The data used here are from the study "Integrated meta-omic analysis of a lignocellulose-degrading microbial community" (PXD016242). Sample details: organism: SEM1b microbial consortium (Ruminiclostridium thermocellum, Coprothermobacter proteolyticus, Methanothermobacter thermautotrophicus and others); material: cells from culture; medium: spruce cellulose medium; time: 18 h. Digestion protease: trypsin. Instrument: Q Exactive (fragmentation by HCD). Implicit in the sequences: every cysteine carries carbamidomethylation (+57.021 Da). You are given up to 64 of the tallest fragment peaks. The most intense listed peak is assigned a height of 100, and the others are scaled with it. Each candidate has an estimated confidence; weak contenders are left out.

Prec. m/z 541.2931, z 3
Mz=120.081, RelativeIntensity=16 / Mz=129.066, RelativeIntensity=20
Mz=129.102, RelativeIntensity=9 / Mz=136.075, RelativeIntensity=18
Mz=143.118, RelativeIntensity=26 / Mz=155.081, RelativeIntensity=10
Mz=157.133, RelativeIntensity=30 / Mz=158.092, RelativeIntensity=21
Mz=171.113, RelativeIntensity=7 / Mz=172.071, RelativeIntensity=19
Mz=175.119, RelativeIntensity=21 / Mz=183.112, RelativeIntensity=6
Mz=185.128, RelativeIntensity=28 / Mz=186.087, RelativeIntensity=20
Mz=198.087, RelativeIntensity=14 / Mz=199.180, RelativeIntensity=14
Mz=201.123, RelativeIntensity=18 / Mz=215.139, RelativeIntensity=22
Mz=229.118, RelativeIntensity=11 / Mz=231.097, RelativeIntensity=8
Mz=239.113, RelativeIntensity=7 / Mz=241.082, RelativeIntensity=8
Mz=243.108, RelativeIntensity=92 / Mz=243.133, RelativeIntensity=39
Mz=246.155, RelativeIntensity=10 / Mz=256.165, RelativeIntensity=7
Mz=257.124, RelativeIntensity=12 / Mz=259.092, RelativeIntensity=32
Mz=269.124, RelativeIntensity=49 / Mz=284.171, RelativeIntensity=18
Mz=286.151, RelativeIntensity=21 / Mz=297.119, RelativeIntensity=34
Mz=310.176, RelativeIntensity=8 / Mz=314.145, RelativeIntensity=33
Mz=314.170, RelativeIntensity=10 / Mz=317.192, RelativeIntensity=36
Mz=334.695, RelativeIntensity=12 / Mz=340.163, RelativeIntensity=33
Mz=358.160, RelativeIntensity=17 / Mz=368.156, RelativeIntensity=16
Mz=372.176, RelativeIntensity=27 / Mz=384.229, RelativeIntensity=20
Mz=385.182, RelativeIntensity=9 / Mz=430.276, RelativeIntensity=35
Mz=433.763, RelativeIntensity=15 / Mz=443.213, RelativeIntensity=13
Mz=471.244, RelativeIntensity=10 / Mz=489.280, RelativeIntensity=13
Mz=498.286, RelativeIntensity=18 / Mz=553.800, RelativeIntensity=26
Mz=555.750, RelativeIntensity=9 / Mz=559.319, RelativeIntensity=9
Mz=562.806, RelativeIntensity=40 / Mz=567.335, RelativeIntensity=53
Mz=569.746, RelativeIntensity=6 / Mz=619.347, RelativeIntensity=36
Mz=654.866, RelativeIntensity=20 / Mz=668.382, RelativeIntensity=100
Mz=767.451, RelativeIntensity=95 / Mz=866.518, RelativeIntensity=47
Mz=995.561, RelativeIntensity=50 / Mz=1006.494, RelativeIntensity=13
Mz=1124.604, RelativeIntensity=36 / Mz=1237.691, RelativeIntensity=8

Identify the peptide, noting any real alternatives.
AGNAALEEVVTHIAAR
Certainty: confident

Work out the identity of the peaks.
y1: 175.12
y2: 246.16
y3: 317.19
y4: 430.28
y5: 567.34
y5^2: 284.17
y6: 668.38
y6^2: 334.70
y7: 767.45
y7^2: 384.23
y8: 866.52
y8^2: 433.76
y9: 995.56
y9^2: 498.29
y10: 1124.60
y10^2: 562.81
y11: 1237.69
y11^2: 619.35
y12^2: 654.87
b2: 129.07
b3: 243.11
b4: 314.15
b5: 385.18
y1-NH3: 158.09
y9-H2O^2: 489.28
y10-H2O^2: 553.80
b4-NH3: 297.12
b5-NH3: 368.16
a4: 286.15
int AL-CO: 157.13
int GN: 172.07
int VT-H2O: 183.11
int AL: 185.13
int NA: 186.09
int VT: 201.12
int LE-CO: 215.14
int EV: 229.12
int EE-CO: 231.10
int TH: 239.11
int EE-H2O: 241.08
int LE: 243.13
int AAL: 256.17
int NAA: 257.12
int EE: 259.09
int ALE: 314.17
int EEV: 358.16
int LEE: 372.18
int ALEE: 443.21
int LEEV: 471.24

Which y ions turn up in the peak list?
y1, y2, y3, y4, y5, y6, y7, y8, y9, y10, y11 and y12.

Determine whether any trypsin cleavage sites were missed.
No missed cleavages.